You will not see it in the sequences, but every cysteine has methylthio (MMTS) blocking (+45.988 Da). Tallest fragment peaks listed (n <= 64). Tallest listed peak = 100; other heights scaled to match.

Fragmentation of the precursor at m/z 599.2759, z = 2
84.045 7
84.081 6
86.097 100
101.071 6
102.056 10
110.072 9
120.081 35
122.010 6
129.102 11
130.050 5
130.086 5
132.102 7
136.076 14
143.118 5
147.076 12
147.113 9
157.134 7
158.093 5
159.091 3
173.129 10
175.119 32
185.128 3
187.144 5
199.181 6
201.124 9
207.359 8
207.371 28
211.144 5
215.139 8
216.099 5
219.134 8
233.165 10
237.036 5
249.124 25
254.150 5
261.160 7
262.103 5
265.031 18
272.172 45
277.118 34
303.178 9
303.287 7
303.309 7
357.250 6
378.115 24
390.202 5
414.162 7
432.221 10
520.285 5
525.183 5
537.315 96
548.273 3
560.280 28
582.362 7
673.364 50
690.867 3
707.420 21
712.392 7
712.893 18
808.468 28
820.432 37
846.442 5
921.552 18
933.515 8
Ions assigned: 175.119 y1 +R; 303.178 y3 +GA; 432.221 y4 +E; 560.280 y5 +Q; 673.364 y6 +I; 820.432 y7 +F; 933.515 y8 +L; 265.031 b2 +CD; 378.115 b3 +L; 525.183 b4 +F; 158.093 y1-NH3; 122.010 a1; 237.036 a2; 84.045 immonium E-H2O; 86.097 immonium L/I; 101.071 immonium Q; 102.056 immonium E; 120.081 immonium F
Rank 1: CDLFIQEGAR, 99%
Modified residues: only the fixed ones
Chemical formula: C50H80N14O16S2
Monoisotopic mass: 1196.5318 Da
Precursor mass error: +4.5 ppm
Matched intensity: 41%
From protein: Cytokine-like nuclear factor N-PAC (Glyr1, D3YYT1)
Position in protein: 302-311
Precursor neutral mass: 1196.537 Da

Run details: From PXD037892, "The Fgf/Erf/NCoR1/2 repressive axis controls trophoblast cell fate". Organism of origin: Mus musculus. Recorded for this sample: strain: TSGFP trophoblast stem cell line; material: trophoblast stem cells; genotype: Tbl1x-3xFlag overexpression; treatment: PD0325901; dose: 3 µM; extract: anti-FLAG co-immunoprecipitation of nuclear extract, on-bead digest; method: Q Exactive HF. Digestion: trypsin. Fragmentation by HCD.